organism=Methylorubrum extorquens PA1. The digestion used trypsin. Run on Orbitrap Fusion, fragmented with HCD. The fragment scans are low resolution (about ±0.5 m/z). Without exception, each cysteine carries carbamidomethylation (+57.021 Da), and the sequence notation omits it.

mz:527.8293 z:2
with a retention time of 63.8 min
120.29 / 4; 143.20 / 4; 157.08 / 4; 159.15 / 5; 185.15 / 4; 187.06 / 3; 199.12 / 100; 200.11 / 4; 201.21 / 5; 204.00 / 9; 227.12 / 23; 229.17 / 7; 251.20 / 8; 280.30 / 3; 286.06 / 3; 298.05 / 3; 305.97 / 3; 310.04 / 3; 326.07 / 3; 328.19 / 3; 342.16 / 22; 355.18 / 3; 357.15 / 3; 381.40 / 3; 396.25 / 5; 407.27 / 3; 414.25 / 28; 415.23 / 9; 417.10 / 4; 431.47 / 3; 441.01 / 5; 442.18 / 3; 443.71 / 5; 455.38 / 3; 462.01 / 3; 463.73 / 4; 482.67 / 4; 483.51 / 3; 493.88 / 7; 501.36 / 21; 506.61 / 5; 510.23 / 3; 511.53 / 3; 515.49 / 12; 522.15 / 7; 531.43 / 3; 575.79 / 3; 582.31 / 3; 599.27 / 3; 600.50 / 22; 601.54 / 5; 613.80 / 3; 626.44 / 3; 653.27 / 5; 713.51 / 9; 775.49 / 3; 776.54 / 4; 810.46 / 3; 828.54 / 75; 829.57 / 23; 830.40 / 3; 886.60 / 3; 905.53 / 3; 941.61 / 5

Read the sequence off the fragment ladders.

Neutral precursor mass: 1053.644 Da, from m/z 527.8293 at charge 2+.

Series: y; read from: C-terminus; start: water plus a proton (19.018):
y2 204.00: +184.98 = a gap that could be A + N, or G + K/Q
y4 414.25: +210.25 = a gap that could be L/I + P
y5 501.36: +87.11 = S
y6 600.50: +99.14 = V
y7 713.51: +113.01 = L/I
y8 828.54: +115.03 = D
y9 941.61: +113.07 = L/I
Taking the last y ion from MH+ leaves 113.04 = L/I

The b series is read from the N-terminus and starts from a proton (1.007):
b2 227.12: +226.11 = a gap that could be E + P, or L/I + L/I
b3 342.16: +115.04 = D
b4 455.38: +113.22 = L/I

These steps get as far as LLDLVS<gap 210.25><gap 184.98>, leaving the gaps open. Any L could be I.

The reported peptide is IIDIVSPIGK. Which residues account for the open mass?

PI accounts for the 210.25 gap (calc. 210.137).
GK accounts for the 184.98 gap (calc. 185.116).
The peptide's calculated mass is 1053.643 Da.

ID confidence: 99%
Marked peaks: 199.12 = a2 | 828.54 = y8 | 414.25 = y4 | 829.57 = y8 isotope | 227.12 = b2 | 342.16 = b3 | 600.50 = y6 | 501.36 = y5 | 713.51 = y7 | 415.23 = y4 isotope | 204.00 = y2 | 601.54 = y6 isotope | 941.61 = y9 | 396.25 = y4-H2O | 455.38 = b4 | 810.46 = y8-H2O | 582.31 = y6-H2O